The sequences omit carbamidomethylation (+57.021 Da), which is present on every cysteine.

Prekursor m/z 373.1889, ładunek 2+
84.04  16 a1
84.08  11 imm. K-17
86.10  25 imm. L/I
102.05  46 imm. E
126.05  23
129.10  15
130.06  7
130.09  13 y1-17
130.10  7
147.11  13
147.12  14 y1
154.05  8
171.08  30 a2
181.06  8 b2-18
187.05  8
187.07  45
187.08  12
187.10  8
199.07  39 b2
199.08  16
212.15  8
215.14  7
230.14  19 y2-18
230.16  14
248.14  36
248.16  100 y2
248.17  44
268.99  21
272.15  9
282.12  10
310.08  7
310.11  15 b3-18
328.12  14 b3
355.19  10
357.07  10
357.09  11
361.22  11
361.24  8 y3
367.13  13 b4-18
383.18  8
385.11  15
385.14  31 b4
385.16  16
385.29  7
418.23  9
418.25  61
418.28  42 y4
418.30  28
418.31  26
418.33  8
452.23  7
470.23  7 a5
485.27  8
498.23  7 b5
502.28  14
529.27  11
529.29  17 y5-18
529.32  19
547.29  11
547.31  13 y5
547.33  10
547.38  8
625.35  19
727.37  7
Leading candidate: (pyro)-QSEGLTK
Reliability: almost certain, 99%
Modified residues: cyclisation to pyroglutamate on the N-terminus | Backbone bonds with an ion: 5 of 6 | Residues the ladder does not order: Q1-S2

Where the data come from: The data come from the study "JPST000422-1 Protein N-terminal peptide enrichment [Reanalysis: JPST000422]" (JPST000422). HEK293T lysate in PTS buffer, TrypN digestion, SDB StageTip desalting; SCX HPLC (BioIEX) KCl gradient at pH 2.6, 1-min fractions; C18 nanoLC-MS/MS on Orbitrap Fusion Lumos, HCD top10. Sample details: run type: fraction series; organism: Homo sapiens; strain: HEK293T; material: cells; extract: TrypN digest, SCX salt gradient fractionation; fraction: SCX fraction 5. The protease used was trypsin. Analysis was carried out on Orbitrap Fusion Lumos.